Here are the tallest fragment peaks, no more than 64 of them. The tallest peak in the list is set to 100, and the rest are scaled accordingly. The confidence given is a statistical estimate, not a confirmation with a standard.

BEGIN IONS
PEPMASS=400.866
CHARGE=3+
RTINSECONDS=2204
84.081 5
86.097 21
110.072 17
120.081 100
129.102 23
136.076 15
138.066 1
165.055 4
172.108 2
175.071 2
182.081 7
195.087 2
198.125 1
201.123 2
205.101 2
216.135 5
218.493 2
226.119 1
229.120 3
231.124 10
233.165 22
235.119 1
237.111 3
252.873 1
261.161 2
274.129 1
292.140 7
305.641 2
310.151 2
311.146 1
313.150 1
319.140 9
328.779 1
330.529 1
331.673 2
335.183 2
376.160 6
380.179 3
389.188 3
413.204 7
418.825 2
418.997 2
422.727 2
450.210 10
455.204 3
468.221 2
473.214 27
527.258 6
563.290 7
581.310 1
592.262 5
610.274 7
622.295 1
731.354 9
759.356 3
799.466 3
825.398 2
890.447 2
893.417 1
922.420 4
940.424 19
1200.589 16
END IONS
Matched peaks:
| m/z | ion |
|---|---|
| 182.08 | y1 |
| 319.14 | y2 |
| 376.16 | y3 |
| 473.21 | y4 |
| 237.11 | y4^2 |
| 610.27 | y5 |
| 305.64 | y5^2 |
| 825.40 | y7 |
| 413.20 | y7^2 |
| 940.42 | y8 |
| 527.26 | y9^2 |
| 261.16 | b2 |
| 455.20 | y4-H2O |
| 922.42 | y8-H2O |
| 233.17 | a2 |
| 195.09 | GH internal |
| 198.13 | SK-H2O internal |
| 201.12 | LD-CO internal |
| 216.14 | SK internal |
| 229.12 | LD internal |
| 235.12 | HP internal |
| 292.14 | HPG internal |
| 468.22 | DSKH internal |
| 84.08 | imm K-NH3 |
| 86.10 | imm L/I |
| 110.07 | imm H |
| 120.08 | imm F |
| 136.08 | imm Y |
Interpretation: FLDSKHPGHY, high
Intensity explained: 70%
Backbone bonds with an ion: 8 of 9
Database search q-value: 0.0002
Source protein: Cyclin-G-associated kinase (GAK, O14976)
Species: Homo sapiens
Precursor neutral mass: 1199.576 Da

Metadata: Taxon: Homo sapiens. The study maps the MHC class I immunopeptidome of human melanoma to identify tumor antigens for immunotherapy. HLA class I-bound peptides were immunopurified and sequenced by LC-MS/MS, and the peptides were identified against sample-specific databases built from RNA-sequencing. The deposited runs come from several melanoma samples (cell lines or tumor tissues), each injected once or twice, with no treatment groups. Recorded for this sample: extract: MHC class I immunoprecipitated peptides. The samples were not digested with a protease. The peptides were measured on orbitrap.